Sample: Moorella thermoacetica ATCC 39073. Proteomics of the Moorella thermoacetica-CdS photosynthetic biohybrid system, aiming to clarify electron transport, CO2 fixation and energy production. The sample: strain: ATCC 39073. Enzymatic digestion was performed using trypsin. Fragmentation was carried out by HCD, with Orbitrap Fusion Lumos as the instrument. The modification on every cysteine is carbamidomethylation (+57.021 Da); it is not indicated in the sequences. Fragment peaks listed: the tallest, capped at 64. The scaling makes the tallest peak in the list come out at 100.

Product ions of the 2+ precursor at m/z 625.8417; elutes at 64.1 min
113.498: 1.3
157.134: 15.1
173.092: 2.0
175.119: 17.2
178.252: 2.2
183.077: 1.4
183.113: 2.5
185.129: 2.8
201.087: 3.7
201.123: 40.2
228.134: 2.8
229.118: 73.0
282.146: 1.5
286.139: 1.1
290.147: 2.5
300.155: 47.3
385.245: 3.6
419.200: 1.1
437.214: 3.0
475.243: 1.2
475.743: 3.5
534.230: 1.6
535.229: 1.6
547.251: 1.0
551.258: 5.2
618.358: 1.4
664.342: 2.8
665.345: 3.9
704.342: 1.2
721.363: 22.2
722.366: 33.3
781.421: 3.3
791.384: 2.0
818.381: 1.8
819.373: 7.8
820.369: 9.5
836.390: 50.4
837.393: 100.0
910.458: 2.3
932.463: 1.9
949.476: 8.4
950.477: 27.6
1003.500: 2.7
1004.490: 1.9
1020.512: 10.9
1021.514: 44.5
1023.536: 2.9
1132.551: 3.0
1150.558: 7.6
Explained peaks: y1 = 175.119, y6 = 618.358, y7 = 781.421, y8 = 910.458, b2 = 228.134
Proposed sequence: LNLEYTASLAR
Certainty: fairly high, 90%
Modified residues: none
Elemental formula: C55H91N15O18
Calculated mass: 1249.6667 Da
Precursor mass error: +1.8 ppm
Share of listed intensity explained: 5%
Bond coverage: 5 of 10
Observed mass: 1249.669 Da
Probable co-eluting peptide: VEAINGLNFDR (2+, m/z 624.32): b2 = 229.118, y2 = 290.147, b3 = 300.155, y3 = 437.214, y4 = 551.258, y5 = 664.342, y6 = 721.363